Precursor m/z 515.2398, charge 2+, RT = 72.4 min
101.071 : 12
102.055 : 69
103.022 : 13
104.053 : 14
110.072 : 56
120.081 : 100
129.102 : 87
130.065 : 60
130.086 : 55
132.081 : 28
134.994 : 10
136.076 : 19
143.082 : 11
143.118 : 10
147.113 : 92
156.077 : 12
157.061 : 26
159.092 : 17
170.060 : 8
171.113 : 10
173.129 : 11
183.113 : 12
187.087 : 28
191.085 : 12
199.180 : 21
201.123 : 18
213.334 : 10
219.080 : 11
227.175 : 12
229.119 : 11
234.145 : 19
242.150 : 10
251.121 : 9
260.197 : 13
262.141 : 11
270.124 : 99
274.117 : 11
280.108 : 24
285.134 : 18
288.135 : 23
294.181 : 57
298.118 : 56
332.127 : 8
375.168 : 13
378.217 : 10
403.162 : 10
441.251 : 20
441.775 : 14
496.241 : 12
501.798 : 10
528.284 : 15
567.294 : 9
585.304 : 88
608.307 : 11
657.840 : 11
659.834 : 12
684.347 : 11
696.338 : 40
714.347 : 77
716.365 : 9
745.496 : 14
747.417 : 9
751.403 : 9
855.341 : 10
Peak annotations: y1 +K 147.11, y2 +F 294.18, y3 +F 441.25, y4 +S 528.28, y5 +G 585.30, y6 +E 714.35, y1-H2O 129.10, y1-NH3 130.09, y5-H2O 567.29, y6-H2O 696.34, b2-H2O 298.12, a1 102.06, a2 288.14, imm(F) 120.08, imm(W) 159.09
Peptide: EWEGSFFK (99%)
PTMs: none
Error: +4.6 ppm
Explained intensity: 50%
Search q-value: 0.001
Neutral mass: 1028.465 Da

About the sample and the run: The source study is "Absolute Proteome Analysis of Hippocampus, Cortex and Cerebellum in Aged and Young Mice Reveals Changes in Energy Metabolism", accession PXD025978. The sample was sourced from Mus musculus. Sample conditions: strain: C57BL/10J; extract: SDS lysate, MED FASP LysC and trypsin digest. The digesting enzyme was trypsin. These are HCD spectra acquired on Q Exactive HF.